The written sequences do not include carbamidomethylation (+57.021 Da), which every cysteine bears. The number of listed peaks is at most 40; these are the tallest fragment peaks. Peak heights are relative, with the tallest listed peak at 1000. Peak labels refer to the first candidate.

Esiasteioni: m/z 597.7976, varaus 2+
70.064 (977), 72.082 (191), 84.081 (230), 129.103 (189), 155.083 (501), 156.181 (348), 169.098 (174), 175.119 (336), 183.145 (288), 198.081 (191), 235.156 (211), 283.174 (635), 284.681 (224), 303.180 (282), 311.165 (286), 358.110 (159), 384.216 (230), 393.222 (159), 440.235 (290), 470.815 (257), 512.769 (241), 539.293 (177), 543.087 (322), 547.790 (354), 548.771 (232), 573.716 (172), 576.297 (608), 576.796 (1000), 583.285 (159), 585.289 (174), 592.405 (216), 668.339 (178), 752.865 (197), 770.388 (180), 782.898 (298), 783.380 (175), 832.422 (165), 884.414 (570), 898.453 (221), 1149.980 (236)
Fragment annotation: Imm-P at 70.064, Imm-V at 72.082, y1 at 175.119, a3 at 283.174, y2 at 303.180, b3 at 311.165, y3 at 440.235, y9^2+ at 547.790, y5 at 668.339, y6 at 783.380, y7 at 884.414
Candidates: {"(carb)-GPITDEVHQR": "probable, 85%"}
Molecular formula: C49H79N17O18
Theoretical neutral mass: 1193.5789 Da
Error: +1.5 ppm
Backbone bonds with an ion: 7 of 9
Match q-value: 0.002
Protein match: Lysosomal alpha-mannosidase (L484_008686, W9R0K3)
Position in protein: 560-569
Precursor neutral mass: 1193.581 Da
Order not fixed by the main ion series: P2-I3, E6-V7

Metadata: In terms of species, the sample is from Morus alba. Morus alba cell suspension cultures were elicited with methyl-beta-cyclodextrin plus methyl jasmonate to study stilbene biosynthesis. Elicited and control cultures were sampled over a time course, and label-free proteomics was run at 24, 48 and 72 hours alongside RNA-seq used to reannotate the genome. Digested with trypsin. Instrument used: 6550 iFunnel Q-TOF LC/MS. Fragmentation used: CID.